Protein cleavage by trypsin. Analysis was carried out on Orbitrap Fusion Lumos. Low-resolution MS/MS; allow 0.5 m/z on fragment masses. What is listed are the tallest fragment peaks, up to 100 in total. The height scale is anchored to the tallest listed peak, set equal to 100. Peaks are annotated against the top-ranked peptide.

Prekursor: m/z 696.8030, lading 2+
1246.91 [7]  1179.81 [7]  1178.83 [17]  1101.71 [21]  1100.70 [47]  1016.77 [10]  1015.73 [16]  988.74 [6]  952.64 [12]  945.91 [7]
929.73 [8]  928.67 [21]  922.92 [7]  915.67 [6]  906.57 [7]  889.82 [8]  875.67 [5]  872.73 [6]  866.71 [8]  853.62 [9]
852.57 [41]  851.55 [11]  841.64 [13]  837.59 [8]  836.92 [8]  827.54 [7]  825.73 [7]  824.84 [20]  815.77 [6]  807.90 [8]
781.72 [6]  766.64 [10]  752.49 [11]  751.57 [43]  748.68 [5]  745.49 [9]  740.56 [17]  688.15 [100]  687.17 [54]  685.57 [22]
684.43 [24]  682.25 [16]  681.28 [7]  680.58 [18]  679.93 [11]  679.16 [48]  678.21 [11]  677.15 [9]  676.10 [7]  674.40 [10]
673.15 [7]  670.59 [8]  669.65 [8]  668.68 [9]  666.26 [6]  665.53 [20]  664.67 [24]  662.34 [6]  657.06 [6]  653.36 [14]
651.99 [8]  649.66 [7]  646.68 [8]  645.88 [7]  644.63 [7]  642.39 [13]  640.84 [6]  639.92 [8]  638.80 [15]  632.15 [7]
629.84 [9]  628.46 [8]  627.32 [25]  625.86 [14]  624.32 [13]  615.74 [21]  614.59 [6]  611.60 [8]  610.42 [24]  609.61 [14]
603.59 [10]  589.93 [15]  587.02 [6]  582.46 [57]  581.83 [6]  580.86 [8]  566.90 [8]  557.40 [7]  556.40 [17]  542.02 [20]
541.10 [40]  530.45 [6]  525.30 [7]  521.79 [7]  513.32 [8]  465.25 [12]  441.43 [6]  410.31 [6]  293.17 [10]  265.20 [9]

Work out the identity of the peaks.
441.43 y3 | 556.40 y4 | 627.32 y5 | 740.56 y6 | 841.64 y7 | 928.67 y8 | 1100.70 y10 | 293.17 b2 | 465.25 b4 | 653.36 b6 | 766.64 b7 | 837.59 b8 | 952.64 b9 | 610.42 y5-NH3 | 265.20 a2 | 688.15 prec-H2O(2+) | 557.40 y4 M+1 | 611.60 y5-NH3 M+1 | 628.46 y5 M+1 | 929.73 y8 M+1 | 1101.71 y10 M+1

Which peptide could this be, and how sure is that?
YEGDSTLADFM[Oxidation]K
Conf.: 99%

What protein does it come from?
Protein kinase domain-containing protein (SELMODRAFT_93150, D8RH00), residues 257 to 268 (not unique: other genes encoding it, 3).

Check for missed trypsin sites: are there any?
Missed sites: 0.

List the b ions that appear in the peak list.
b2, b4, b6, b7, b8 and b9.